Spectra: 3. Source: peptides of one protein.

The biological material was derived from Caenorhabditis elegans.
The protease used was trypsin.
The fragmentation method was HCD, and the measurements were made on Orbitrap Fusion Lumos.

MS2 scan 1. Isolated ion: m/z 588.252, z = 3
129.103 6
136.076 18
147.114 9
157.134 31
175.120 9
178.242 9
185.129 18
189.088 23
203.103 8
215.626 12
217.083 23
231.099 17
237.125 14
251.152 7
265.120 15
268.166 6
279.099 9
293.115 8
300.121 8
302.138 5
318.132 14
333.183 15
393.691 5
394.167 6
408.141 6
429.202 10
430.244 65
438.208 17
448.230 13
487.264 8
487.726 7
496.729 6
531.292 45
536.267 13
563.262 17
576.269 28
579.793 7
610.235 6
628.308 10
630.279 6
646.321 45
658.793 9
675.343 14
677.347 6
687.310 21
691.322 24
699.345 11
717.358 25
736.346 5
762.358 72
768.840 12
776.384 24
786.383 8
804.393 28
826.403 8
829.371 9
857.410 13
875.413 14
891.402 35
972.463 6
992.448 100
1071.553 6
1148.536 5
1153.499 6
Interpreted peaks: 175.120 y1 +R; 333.183 y3 +AS; 430.244 y4 +P; 215.626 y4^2; 531.292 y5 +T; 646.321 y6 +D; 717.358 y7 +A; 804.393 y8 +S; 875.413 y9 +A; 438.208 y9^2; 1153.499 y11 +YD; 217.083 b2 +SE; 318.132 b3 +T; 610.235 b5 +YE; 628.308 y6-18; 699.345 y7-18; 786.383 y8-18; 393.691 y8-18^2; 857.410 y9-18; 429.202 y9-18^2; 829.371 y15-18^2; 300.121 b3-18; 189.088 a2; 203.103 int(ET-28); 231.099 int(ET); 237.125 int(TY-28); 265.120 int(TY); 279.099 int(YD); 293.115 int(YE); 408.141 int(EYD); 136.076 imm Y
Shortlist:
  SETYEYDASADTPASR | 99%

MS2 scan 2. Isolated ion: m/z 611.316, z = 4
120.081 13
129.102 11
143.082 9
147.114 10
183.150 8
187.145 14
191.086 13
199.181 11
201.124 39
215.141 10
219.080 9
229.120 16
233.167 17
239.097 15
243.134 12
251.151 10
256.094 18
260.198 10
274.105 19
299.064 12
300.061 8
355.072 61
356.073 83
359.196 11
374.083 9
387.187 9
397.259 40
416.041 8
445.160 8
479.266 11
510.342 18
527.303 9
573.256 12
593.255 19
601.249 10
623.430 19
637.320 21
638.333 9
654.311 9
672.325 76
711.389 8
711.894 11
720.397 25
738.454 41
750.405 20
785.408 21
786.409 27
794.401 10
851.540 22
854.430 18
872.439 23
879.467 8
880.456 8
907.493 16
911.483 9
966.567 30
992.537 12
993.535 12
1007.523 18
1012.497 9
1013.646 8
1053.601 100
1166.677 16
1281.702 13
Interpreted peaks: 147.114 y1 +K; 260.198 y2 +I; 397.259 y3 +H; 510.342 y4 +I; 623.430 y5 +L; 738.454 y6 +D; 851.540 y7 +I; 966.567 y8 +D; 1053.601 y9 +S; 527.303 y9^2; 1166.677 y10 +I; 1281.702 y11 +D; 720.397 y13^2 +GT; 672.325 b6; 785.408 b7 +I; 872.439 b8 +S; 129.102 y1-18; 711.389 y13-18^2; 654.311 b6-18; 854.430 b8-18; 191.086 int(SM-28); 201.124 int(IS); 215.141 int(EI-28); 219.080 int(SM); 229.120 int(DI); 243.134 int(EI); 251.151 int(IH); 256.094 int(GTD-18); 274.105 int(GTD); 387.187 int(GTDI); 445.160 int(EDAE); 479.266 int(DLIH); 711.894 y13-18^2 M+1
Shortlist:
  VKEDAEISMGTDISDIDLIHIK | 98%

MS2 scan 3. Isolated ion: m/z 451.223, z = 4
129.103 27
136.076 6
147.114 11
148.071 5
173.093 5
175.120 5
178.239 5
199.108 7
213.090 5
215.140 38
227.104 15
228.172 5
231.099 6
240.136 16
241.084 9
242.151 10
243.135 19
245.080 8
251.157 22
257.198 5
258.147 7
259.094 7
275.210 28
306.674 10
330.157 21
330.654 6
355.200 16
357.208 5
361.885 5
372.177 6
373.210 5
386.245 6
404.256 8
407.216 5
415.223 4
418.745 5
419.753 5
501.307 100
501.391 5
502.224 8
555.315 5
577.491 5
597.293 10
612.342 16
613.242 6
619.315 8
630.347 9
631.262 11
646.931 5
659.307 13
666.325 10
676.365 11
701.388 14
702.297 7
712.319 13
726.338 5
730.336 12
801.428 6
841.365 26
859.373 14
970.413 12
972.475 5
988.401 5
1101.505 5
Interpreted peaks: 147.114 y1 +K; 275.210 y2 +K; 404.256 y3 +E; 501.307 y4 +P; 251.157 y4^2; 630.347 y5 +E; 701.388 y6 +A; 666.325 y11^2; 243.135 b2 +IE; 372.177 b3 +E; 1101.505 b9; 129.103 y1-18; 257.198 y2-18; 386.245 y3-18; 242.151 y4-18^2; 612.342 y5-18; 306.674 y5-18^2; 215.140 a2; 199.108 int(EP-28); 227.104 int(EP); 228.172 int(VK); 231.099 int(EE-28); 240.136 int(KE-18); 241.084 int(EE-18); 245.080 int(ED); 258.147 int(KE); 259.094 int(EE); 355.200 int(PEK)
Shortlist:
  IEEVKEEDEAEPEKK | 99%

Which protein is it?
Nop domain-containing protein (nol-58, O45012).

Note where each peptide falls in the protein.
VKEDAEISMGTDISDIDLIHIK (232-253), SETYEYDASADTPASR (420-435), IEEVKEEDEAEPEKK (455-469).

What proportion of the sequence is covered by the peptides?
Covered: 53 of 487 residues = 11%.